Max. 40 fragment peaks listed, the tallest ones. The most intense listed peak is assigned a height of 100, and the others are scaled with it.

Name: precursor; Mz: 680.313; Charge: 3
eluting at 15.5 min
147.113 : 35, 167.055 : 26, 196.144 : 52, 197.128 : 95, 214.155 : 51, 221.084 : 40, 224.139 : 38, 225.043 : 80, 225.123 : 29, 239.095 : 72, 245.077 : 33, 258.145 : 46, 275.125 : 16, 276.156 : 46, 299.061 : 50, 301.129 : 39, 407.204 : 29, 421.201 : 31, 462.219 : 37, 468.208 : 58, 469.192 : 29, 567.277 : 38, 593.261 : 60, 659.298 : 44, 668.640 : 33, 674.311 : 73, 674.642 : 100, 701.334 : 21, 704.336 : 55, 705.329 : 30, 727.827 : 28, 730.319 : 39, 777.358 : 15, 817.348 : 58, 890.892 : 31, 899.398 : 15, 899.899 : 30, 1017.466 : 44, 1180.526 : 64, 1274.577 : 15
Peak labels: 147.113: y1 +K; 276.156: y2 +E; 462.219: y4 +GE; 593.261: y5 +M; 730.319: y6 +H; 817.348: y7 +S; 1017.466: y9 +TV; 1180.526: y10 +Y; 659.298: y11++ +H; 727.827: y12++ +H; 777.358: y13++ +V; 899.398: y15++ +ED; 258.145: y2-H2O; 224.139: b2-H2O; 225.123: b2-NH3; 468.208: b4-H2O; 469.192: b4-NH3; 567.277: b5-H2O; 704.336: b6-H2O; 421.201: b7-H2O++; 214.155: a2; 674.311: precursor-H2O+++; 674.642: precursor-NH3+++; 245.077: internal ED; 275.125: internal HH; 301.129: internal HY; 899.899: y15++ iso1
Hits:
1. QLEDVHHYTVSHMGEEK, probability 99%
Molecular formula: C87H131N25O30S; Backbone bonds with an ion: 12 of 16; Protein match: Glutamate--cysteine ligase (gshA, B6EGB3); Taxon: Aliivibrio salmonicida; Measured neutral mass: 2037.917 Da

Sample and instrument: Material from Aliivibrio salmonicida LFI1238 was analysed. Experimental condition: strain: LFI1238; medium: minimal medium with 1% beta-chitin as sole carbon source; time: mid-exponential phase. Digest: trypsin. Mass spectrometer Q Exactive, fragmentation HCD.